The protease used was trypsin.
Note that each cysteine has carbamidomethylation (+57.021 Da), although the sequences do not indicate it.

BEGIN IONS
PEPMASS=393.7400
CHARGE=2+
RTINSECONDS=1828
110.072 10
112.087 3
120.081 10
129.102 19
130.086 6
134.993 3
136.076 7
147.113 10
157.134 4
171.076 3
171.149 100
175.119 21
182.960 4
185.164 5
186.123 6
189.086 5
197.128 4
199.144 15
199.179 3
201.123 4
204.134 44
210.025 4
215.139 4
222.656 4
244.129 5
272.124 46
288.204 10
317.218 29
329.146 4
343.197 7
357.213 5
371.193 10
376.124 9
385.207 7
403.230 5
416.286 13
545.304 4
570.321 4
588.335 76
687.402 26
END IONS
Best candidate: VVGDVIGK (0.99)
Modified residues: none; Theoretical neutral mass: 785.4647 Da; Intensity explained: 75%; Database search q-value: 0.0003; Observed mass: 785.465 Da; Order not shown by the fragments: G3-D4
Assigned peaks:
171.149 a2
588.335 y6
272.124 internal-VGD
204.134 y2
317.218 y3
687.402 y7
129.102 y1-18
199.144 b2
416.286 y4
147.113 y1
371.193 b4
343.197 a4
385.207 internal-GDVI
130.086 y1-17
186.123 y2-18
570.321 y6-18